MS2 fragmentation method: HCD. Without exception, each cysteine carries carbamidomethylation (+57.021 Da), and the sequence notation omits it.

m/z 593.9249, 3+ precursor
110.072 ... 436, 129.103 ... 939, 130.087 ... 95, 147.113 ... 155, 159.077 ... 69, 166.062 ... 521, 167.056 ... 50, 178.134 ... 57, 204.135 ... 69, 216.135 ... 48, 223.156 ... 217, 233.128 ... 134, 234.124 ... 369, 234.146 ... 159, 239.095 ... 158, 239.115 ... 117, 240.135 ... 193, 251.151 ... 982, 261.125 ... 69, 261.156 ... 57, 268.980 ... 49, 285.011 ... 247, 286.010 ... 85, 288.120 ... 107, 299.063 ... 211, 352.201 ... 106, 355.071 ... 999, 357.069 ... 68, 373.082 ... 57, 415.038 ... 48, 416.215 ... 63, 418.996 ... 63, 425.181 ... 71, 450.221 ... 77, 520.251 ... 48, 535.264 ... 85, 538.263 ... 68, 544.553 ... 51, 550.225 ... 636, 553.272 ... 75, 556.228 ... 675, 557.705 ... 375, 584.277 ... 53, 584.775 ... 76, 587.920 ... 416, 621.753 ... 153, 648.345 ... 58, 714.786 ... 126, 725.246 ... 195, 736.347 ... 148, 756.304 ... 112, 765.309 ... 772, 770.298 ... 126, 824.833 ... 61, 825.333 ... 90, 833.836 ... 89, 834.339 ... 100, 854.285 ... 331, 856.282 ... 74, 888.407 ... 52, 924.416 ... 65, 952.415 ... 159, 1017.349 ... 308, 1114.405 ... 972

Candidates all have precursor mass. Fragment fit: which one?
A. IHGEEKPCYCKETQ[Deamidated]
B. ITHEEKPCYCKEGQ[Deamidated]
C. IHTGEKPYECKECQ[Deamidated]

Which one? C, IHTGEKPYECKECQ[Deamidated]. A count of matched b and y ions gives 3 for A, 3 for B and 12 for C.

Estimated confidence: probable, 90%
What each peak is:
110.072	Imm-H
223.156	a2
251.151	b2
352.201	b3
520.251	b5-18
538.263	b5
556.228	y13(3+)
557.705	y8(2+)
587.920	prec-18(3+)
621.753	y9(2+)
648.345	b6-18
714.786	y11(2+)
725.246	y5
756.304	y12-18(2+)
765.309	y12(2+)
824.833	y13-18(2+)
825.333	y13-17(2+)
833.836	y13(2+)
834.339	y13(2+) 13C
854.285	y6
1017.349	y7
1114.405	y8